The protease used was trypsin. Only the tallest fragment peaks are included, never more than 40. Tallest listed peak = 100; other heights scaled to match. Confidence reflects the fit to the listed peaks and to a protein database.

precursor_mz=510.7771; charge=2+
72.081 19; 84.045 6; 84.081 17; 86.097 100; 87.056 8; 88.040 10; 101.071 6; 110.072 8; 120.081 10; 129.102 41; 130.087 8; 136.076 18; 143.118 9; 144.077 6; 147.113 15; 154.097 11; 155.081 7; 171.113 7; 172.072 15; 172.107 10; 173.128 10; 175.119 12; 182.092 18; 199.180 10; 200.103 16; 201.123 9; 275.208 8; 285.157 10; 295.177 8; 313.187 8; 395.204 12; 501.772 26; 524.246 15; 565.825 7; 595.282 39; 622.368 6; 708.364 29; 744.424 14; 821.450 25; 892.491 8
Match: QAIIAEYGR
ID confidence: very high
Other contenders: -
Modifications: none; Chemical formula: C45H73N13O14; Precursor mass error: -0.3 ppm; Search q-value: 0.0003; Measured neutral mass: 1019.540 Da; Stretches of unproven order: Y7-G8
Fragment assignments:
y1	175.119
y3	395.204
y4	524.246
y5	595.282
y6	708.364
y7	821.450
y8	892.491
b2	200.103
b3	313.187
b2-H2O	182.092
b3-H2O	295.177
a1	101.071
a2	172.107
precursor-H2O++	501.772
imm(E-H2O)	84.045
imm(L/I)	86.097
imm(Y)	136.076